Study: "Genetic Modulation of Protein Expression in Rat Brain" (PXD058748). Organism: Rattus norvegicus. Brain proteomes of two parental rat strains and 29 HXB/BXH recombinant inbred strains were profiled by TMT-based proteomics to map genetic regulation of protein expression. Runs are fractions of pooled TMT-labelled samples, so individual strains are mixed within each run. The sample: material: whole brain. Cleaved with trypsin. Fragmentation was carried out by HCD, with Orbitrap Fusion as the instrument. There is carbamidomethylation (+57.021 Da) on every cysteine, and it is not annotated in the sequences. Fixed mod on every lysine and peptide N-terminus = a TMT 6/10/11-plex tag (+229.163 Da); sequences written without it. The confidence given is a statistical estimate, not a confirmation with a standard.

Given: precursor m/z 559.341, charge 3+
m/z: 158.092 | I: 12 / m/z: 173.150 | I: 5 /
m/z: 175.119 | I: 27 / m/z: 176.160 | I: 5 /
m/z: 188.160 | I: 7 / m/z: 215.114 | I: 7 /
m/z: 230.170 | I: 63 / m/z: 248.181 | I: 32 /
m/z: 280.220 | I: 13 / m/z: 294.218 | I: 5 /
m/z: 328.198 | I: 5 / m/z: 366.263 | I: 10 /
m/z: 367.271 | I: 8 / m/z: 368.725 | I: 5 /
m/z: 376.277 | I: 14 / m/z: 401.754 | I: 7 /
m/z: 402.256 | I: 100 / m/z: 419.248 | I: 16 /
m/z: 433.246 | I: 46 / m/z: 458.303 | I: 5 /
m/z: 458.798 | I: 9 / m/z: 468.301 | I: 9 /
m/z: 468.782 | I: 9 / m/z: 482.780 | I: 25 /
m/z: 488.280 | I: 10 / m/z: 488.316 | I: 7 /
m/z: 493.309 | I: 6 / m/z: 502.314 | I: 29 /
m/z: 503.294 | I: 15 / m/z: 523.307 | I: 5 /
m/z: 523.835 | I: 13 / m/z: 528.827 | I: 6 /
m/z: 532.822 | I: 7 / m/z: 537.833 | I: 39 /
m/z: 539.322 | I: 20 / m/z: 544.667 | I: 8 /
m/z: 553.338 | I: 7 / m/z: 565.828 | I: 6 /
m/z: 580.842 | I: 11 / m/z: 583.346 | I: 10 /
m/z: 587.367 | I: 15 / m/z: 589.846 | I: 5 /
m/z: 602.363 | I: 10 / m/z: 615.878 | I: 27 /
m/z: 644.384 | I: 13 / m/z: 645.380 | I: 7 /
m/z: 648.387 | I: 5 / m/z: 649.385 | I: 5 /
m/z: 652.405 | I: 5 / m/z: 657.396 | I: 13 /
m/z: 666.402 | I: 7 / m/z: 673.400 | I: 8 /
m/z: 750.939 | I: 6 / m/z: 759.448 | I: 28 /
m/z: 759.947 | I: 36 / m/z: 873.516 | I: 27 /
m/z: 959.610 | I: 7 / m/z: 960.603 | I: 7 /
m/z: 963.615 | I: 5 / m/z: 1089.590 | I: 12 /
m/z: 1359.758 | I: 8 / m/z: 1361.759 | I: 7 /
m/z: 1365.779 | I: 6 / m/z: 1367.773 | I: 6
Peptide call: KTDISAVGTIGR
Chance of being right: 0.99
Formula: C67[13C]8H132N18[15N]2O22; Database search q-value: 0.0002; Stretches of unproven order: T2-D3, I10-G11
Annotation:
175.12	y1
503.29	y5
602.36	y6
673.40	y7
873.52	y9
1089.59	y11
294.22	b1^2
402.26	b3^2
458.80	b4^2
502.31	b5^2
537.83	b6^2
587.37	b7^2
615.88	b8^2
666.40	b9^2
158.09	y1-NH3
215.11	y2-NH3
328.20	y3-NH3
493.31	b5-H2O^2
528.83	b6-H2O^2
657.40	b9-H2O^2
553.34	parent-H2O^3
230.17	cleaved tag